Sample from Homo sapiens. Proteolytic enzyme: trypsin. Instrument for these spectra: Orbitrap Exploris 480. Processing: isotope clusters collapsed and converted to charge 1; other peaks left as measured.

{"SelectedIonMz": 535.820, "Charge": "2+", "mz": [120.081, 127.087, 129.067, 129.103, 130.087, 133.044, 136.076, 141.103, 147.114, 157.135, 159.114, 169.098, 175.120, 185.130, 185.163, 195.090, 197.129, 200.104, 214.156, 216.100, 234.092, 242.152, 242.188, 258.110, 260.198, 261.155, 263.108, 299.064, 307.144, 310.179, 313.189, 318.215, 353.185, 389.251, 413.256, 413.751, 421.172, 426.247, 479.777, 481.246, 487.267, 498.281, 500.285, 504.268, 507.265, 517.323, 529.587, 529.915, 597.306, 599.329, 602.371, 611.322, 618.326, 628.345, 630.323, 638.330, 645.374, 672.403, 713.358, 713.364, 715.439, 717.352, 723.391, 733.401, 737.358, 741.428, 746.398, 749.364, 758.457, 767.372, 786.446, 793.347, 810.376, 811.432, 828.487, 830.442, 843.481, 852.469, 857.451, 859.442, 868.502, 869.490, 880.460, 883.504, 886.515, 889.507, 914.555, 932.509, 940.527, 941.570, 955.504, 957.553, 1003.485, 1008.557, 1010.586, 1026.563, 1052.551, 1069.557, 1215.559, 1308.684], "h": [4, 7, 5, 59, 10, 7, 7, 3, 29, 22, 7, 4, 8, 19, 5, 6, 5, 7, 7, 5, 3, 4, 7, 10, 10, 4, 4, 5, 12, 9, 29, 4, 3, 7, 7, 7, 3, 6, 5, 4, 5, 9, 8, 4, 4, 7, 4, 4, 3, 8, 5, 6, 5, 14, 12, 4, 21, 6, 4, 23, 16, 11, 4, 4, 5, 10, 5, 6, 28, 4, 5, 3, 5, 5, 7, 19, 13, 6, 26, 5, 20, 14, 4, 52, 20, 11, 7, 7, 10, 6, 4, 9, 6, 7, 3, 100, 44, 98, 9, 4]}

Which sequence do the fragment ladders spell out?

The precursor m/z of 535.820 at charge 2+ translates to a neutral mass of 1069.625 Da.

y ladder (C-terminus first), start = water + proton (19.018):
y1 147.114: +128.096 = K
y2 318.215: +171.101 = K(+43.01)
y3 389.251: +71.036 = A
y5 645.374: +256.123 = tentatively Q + Q
y6 758.457: +113.083 = L/I
y7 886.515: +128.058 = Q
y8 957.553: +71.038 = A
Interval from the last y ion to the full peptide (MH+): 113.08 = L/I

b series (read from the N-terminus; start 1.007, a proton):
b2 185.130: +184.123 = a gap (could be A + L/I, in either order)
b3 313.189: +128.059 = Q

Result: LAQL[256.123 Da]AK[+43.0058]K, incomplete where a mass is shown. L is written for L/I.

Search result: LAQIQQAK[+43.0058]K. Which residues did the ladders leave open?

256.123 Da is QQ, whose residues add up to 256.117.
The whole peptide comes to 1069.624 Da, against 1069.625 measured.

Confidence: highly likely
Fragment annotation: 129.103 is y1-18; 130.087 is y1-17; 147.114 is y1; 157.135 is a2; 185.130 is b2; 313.189 is b3; 318.215 is y2; 389.251 is y3; 500.285 is y4-17; 628.345 is y5-17; 645.374 is y5; 741.428 is y6-17; 758.457 is y6; 869.490 is y7-17; 886.515 is y7; 940.527 is y8-17; 957.553 is y8